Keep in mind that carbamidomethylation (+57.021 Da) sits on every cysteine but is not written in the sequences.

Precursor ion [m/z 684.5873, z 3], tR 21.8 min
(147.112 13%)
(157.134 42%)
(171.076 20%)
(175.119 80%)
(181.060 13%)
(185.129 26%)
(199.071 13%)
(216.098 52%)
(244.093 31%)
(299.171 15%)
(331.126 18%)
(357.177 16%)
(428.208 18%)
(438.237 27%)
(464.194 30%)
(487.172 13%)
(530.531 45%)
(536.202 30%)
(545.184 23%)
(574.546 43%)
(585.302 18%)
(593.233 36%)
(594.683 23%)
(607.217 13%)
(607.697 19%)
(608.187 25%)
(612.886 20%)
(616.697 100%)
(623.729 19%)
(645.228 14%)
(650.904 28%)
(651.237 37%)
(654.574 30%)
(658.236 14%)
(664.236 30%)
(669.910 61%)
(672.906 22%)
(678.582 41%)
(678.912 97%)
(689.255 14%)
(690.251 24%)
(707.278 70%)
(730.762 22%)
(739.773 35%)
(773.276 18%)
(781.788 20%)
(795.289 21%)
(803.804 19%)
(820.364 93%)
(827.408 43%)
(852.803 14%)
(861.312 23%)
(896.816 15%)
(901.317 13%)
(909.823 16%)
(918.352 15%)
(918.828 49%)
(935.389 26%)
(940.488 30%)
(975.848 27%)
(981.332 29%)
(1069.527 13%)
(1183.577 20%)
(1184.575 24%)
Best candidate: TNDDQTMCLDINECER with a calcium ion in place of two protons (+37.947 Da); the site is not settled
Confidence: 0.90
Neutral mass: 2050.740 Da
Annotation:
ion	m/z
y1	175.119
y3	464.194
y4	593.233
y5	707.278
y6	820.364
y7++	487.172
y9++	623.729
y10++	689.255
y11++	739.773
y12++	803.804
y13++	861.312
y13+++	574.546
y14++	918.828
y14+++	612.886
y15++	975.848
y15+++	650.904
b2	216.098
b3	331.126
y5-NH3	690.251
y11-H2O++	730.762
y12-NH3++	795.289
y13-NH3++	852.803
y14-H2O++	909.823
b2-NH3	199.071
b6-NH3	658.236
parent-H2O+++	678.582
parent-NH3+++	678.912
DQ internal	244.093
INE internal	357.177
y15+++ isotope	651.237

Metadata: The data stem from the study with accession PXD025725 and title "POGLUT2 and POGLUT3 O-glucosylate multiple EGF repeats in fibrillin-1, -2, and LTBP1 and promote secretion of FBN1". Material from Homo sapiens was analysed. Conditions of this sample: strain: HEK293T; material: recombinant protein purified from conditioned medium; genotype: wild type; protein: FBN1 C-terminal fragment. Digestion was done with trypsin. The instrument was Q Exactive, and the fragmentation method was HCD.